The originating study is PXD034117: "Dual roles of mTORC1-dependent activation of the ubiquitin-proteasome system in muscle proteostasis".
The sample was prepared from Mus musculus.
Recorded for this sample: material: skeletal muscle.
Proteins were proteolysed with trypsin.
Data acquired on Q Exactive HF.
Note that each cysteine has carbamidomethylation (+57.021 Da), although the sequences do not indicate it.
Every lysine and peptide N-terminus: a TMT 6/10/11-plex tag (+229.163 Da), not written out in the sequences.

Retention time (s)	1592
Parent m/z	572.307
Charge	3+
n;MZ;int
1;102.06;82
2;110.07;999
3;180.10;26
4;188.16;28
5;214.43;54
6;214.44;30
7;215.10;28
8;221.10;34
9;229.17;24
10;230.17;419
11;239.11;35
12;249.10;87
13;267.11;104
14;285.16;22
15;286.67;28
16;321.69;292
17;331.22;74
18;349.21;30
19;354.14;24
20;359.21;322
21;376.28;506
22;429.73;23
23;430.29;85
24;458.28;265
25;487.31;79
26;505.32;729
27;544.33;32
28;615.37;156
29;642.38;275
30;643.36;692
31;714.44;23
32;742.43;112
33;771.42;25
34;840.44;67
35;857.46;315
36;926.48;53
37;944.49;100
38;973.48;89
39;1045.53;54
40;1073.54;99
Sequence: EVNAVDSEHEK, 99%
Modified residues: only the fixed ones; Theoretical neutral mass: 1713.8939 Da; Explained intensity: 96%; Source protein: Insulin-degrading enzyme (Ide, Q9JHR7); Protein positions: 182-192; Species: Mus musculus; Observed mass: 1713.899 Da; Order not shown by the fragments: N3-A4
What each peak is:
m/z 102.06: imm. E
m/z 110.07: imm. H
m/z 215.10: internal-VD
m/z 230.17: cleaved tag
m/z 239.11: internal-EH-CO
m/z 249.10: internal-EH-H2O
m/z 267.11: internal-EH
m/z 285.16: internal-VNA
m/z 321.69: y3²⁺
m/z 331.22: a1
m/z 354.14: internal-SEH
m/z 359.21: b1
m/z 376.28: y1
m/z 429.73: y5²⁺
m/z 430.29: a2
m/z 458.28: b2
m/z 487.31: y2-H2O
m/z 505.32: y2
m/z 544.33: a3
m/z 615.37: a4
m/z 642.38: y3
m/z 643.36: b4
m/z 714.44: a5
m/z 742.43: b5
m/z 771.42: y4
m/z 840.44: b6-NH3
m/z 857.46: b6
m/z 926.48: b7-H2O
m/z 944.49: b7
m/z 973.48: y6
m/z 1045.53: a8
m/z 1073.54: b8